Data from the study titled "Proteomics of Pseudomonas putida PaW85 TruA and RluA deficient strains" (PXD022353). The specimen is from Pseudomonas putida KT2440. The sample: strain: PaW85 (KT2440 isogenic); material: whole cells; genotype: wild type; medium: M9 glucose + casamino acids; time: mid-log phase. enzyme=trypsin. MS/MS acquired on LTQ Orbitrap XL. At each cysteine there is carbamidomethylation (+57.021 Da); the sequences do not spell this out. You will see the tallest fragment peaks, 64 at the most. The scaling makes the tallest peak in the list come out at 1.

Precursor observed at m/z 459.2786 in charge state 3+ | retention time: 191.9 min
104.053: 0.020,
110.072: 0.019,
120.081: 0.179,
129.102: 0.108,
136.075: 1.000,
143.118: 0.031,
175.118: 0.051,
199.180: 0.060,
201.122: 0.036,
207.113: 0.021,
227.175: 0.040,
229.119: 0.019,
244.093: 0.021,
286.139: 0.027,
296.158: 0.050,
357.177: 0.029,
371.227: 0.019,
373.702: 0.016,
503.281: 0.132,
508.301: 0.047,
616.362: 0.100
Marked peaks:
| m/z | ion |
|---|---|
| 503.281 | y4 |
| 616.362 | y5 +I |
| 227.175 | b2 +II |
| 129.102 | y1-H2O |
| 371.227 | y3-NH3 |
| 199.180 | a2 |
| 201.122 | internal ID-CO |
| 229.119 | internal ID |
| 244.093 | internal DQ |
| 357.177 | internal IDQ |
| 136.075 | imm(Y) |
Assignment: IIVYTGLIDQLK
Reliability: 0.90
Molecular formula: C65H110N14O18 | Calculated monoisotopic mass: 1374.8123 Da | Share of listed intensity explained: 77% | Bond coverage: 3 of 11 | Protein: Peptidase M48 domain-containing protein (PP_0759, Q88PT9) | Species: Pseudomonas putida | Observed mass: 1374.814 Da | Order taken from the database: V3-L7, D9-K12